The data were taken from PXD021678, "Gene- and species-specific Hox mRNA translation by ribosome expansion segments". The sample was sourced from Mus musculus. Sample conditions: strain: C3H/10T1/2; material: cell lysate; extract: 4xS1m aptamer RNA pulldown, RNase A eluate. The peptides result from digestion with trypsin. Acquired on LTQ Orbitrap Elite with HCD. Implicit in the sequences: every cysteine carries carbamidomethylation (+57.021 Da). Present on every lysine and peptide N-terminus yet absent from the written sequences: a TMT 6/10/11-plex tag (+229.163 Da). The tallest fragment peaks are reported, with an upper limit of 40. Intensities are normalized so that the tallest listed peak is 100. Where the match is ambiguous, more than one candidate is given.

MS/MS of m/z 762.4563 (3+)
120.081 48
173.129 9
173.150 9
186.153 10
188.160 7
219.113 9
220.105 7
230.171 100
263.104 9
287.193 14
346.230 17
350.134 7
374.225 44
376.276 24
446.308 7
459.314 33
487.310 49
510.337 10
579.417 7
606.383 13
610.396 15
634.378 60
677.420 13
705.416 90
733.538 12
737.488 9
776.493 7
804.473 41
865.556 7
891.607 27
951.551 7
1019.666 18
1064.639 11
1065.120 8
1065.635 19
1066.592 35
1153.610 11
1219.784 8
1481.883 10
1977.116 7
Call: GSIFAVFDSIQSAKK
Match confidence: almost certain
PTMs: only the fixed ones; Calculated monoisotopic mass: 2284.3400 Da; Mass error: +3.1 ppm; Share of listed intensity explained: 81%; Bonds covered: 13 of 14; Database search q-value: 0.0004; Order taken from the database: S12-A13
Assigned peaks:
376.276  y1
733.538  y2
891.607  y4
446.308  y4 2+
1019.666  y5
510.337  y5 2+
1219.784  y7
610.396  y7 2+
1481.883  y9
287.193  b1
374.225  b2
487.310  b3
634.378  b4
705.416  b5
951.551  b7
1066.592  b8
1153.610  b9
346.230  a2
459.314  a3
606.383  a4
677.420  a5
219.113  int FA
263.104  int FD
350.134  int FDS
120.081  imm F
230.171  tag ion